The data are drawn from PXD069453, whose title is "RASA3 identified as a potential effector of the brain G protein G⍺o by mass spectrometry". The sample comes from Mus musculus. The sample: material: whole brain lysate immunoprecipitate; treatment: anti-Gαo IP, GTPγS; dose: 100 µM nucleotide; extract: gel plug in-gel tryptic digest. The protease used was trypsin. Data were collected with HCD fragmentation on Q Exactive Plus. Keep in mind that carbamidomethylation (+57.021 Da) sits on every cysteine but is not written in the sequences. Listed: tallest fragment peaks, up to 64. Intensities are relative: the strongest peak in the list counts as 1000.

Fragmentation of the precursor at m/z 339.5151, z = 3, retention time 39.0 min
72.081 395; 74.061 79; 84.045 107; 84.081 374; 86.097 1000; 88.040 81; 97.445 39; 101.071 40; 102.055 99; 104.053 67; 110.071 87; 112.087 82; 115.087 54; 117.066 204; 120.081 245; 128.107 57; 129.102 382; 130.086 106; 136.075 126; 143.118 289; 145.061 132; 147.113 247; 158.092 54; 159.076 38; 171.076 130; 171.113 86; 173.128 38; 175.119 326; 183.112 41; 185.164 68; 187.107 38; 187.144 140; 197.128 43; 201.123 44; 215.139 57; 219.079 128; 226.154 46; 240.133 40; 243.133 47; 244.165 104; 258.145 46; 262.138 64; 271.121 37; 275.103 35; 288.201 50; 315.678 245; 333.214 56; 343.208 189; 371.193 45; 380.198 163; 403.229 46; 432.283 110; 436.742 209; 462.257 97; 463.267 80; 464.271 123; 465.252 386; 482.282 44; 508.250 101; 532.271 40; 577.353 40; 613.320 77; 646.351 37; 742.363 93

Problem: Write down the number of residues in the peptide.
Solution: Residues: 9.

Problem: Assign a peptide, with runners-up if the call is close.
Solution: SGLEMRPAR, probability 99%

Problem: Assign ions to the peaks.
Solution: imm. E-H2O (84.045), imm. L/I (86.097), imm. E (102.055), imm. M (104.053), imm. R-NH3 (112.087), a2+ (117.066), internal-GL-CO (143.118), b2+ (145.061), y1-NH3+ (158.092), internal-GL (171.113), y1+ (175.119), internal-LE-CO (215.139), b3-H2O+ (240.133), internal-LE (243.133), b3+ (258.145), y5++ (315.678), y3+ (343.208), y6-H2O++ (371.193), y6++ (380.198), y7++ (436.742), y8++ (465.252), y4-NH3+ (482.282), y5-NH3+ (613.320), y6-NH3+ (742.363)

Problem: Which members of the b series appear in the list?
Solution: b2 and b3.

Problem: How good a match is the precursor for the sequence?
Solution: With a calculated m/z of 339.5150, the error comes to +0.2 ppm.

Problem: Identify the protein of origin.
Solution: Sorbin and SH3 domain-containing protein 1 (Sorbs1, Q62417), residues 1047 to 1055.